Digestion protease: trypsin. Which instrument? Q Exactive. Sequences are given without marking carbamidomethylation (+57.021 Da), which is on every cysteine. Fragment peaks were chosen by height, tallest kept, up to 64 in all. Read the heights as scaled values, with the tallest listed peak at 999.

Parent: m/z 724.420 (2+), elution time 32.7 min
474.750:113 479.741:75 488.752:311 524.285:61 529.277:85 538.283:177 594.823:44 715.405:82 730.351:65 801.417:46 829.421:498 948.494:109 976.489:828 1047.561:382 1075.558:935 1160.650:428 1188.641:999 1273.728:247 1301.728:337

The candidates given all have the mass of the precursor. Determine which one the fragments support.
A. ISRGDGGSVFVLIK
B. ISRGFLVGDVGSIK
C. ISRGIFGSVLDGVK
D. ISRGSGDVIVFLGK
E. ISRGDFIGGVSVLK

ISRGDGGSVFVLIK, listed as A.

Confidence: 99%
Identified fragments: 1188.64 b12+ | 1075.56 b11+ | 976.49 b10+ | 829.42 b9+ | 1160.65 a12+ | 1047.56 a11+ | 1301.73 b13+ | 488.75 b10++ | 1273.73 a13+ | 538.28 b11++ | 948.49 a10+ | 529.28 b5+ | 479.74 b10-H2O++ | 730.35 b8+ | 594.82 b12++